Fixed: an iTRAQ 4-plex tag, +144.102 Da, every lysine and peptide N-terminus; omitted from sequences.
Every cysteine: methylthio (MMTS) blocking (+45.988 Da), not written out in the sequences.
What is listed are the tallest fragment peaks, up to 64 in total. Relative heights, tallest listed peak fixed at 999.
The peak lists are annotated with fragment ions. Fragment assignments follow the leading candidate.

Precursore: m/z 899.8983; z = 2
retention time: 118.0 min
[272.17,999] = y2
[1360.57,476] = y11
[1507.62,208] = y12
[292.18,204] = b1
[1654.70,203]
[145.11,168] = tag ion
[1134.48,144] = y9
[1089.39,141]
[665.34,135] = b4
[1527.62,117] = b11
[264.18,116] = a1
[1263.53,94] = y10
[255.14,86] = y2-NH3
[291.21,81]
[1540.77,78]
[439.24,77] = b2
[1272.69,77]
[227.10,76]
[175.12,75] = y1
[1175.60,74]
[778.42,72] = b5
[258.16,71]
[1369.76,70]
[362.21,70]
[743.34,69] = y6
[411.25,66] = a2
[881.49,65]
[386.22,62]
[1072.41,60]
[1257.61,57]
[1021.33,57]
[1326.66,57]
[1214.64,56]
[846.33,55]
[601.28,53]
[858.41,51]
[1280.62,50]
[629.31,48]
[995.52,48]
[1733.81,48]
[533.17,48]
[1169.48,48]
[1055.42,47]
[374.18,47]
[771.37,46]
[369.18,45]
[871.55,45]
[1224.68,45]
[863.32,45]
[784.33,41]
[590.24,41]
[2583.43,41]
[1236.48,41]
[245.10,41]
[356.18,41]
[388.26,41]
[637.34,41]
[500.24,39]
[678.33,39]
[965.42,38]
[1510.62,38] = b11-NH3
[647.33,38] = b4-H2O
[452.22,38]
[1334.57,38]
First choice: FFPELCENNQDPR
Assignment confidence: very high
Other contenders: none
Calculated mass: 1797.7936 Da
Precursor mass error: -6.4 ppm
Matched intensity: 55%
Bond coverage: 8 of 12
Protein: Polyamine aminopropyltransferase (speE, A0A2W1K744)
Precursor neutral mass: 1797.782 Da

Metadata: The material is from Acidithiobacillus ferrooxidans ATCC 53993. The sample: strain: ATCC 53993; material: cells; itraq mix: control (114), adapted to 100 mM CdSO4 (115), 60 min shock in 75 mM CdSO4 (116). Digestion of the proteins employed trypsin. Data acquired on TripleTOF 5600.